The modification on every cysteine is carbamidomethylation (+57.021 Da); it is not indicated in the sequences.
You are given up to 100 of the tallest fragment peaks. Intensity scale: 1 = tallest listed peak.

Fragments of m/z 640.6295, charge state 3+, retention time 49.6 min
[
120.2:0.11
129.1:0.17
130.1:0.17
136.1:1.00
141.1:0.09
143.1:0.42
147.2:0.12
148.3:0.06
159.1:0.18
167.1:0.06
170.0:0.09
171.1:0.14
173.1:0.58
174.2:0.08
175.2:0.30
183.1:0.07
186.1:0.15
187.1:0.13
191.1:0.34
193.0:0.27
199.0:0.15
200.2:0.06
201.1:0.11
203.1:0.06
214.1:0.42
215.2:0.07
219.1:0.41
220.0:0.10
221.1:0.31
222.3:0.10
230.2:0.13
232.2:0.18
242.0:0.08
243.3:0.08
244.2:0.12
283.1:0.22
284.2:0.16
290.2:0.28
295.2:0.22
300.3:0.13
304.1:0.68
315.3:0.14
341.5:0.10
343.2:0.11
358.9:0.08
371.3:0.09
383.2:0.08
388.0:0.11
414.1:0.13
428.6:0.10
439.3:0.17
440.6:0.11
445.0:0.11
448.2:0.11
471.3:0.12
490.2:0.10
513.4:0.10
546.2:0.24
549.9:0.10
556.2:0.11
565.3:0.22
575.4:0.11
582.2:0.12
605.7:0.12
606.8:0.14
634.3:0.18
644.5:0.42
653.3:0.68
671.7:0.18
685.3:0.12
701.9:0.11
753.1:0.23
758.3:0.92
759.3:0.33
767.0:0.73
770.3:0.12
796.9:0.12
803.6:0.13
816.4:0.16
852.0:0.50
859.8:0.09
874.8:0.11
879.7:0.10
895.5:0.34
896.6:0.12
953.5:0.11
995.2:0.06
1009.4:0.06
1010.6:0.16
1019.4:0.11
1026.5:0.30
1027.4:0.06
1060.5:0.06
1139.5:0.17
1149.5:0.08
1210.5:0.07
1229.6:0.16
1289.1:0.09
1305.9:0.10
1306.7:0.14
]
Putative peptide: YGEGTAMAIMHPDNSVAR
Estimated confidence: secure, 99%
Calculated mass: 1918.8666 Da; Explained intensity: 29%; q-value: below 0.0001; Residues whose order the peaks leave open: Y1-G2, E3-A6, P12-D13, N14-S15, V16-A17
Fragment ions:
175.2,y1+
173.1,y3++
546.2,y5+
758.3,y7+
895.5,y8+
1026.5,y9+
1139.5,y10+
1210.5,y11+
671.7,y12++
221.1,b2+
513.4,b10++
203.1,b2-H2O+
490.2,b5-H2O+
193.0,a2+
136.1,imm Y
759.3,y7+ iso1
896.6,y8+ iso1
1027.4,y9+ iso1

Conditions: Sample from Mycolicibacterium smegmatis. Recorded for this sample: material: whole cells; medium: Middlebrook 7H9; time: mid-exponential phase (OD600 0.8); genotype: nagA deletion mutant. Proteins were cut into peptides with trypsin. Recorded on Orbitrap Fusion. Fragment m/z values are accurate only to about 0.5.